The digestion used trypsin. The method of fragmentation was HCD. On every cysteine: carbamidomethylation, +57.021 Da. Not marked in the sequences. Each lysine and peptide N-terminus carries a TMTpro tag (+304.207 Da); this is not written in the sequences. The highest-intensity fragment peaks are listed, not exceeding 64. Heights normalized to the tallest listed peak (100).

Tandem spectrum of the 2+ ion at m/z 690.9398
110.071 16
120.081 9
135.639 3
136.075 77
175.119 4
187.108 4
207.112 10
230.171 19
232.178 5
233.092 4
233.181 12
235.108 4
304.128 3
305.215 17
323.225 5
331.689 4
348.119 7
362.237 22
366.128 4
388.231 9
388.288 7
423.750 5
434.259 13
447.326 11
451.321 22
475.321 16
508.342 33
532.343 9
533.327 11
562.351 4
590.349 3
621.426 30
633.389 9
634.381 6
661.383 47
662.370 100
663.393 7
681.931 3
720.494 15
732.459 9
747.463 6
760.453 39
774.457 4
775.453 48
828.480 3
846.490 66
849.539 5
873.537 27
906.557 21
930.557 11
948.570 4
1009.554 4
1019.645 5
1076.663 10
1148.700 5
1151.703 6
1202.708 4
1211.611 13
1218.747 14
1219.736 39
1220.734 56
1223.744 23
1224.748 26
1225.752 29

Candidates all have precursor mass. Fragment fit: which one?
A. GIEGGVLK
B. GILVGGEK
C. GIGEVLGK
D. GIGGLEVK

Result: C, GIGEVLGK.

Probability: 0.99
Fragment ions: 451.321: y1; 508.342: y2; 621.426: y3; 720.494: y4; 849.539: y5; 906.557: y6; 1019.645: y7; 362.237: b1; 475.321: b2; 532.343: b3; 661.383: b4; 760.453: b5; 873.537: b6; 930.557: b7; 447.326: a2; 633.389: a4; 732.459: a5; 681.931: p-H2O^2+; 305.215: whole tag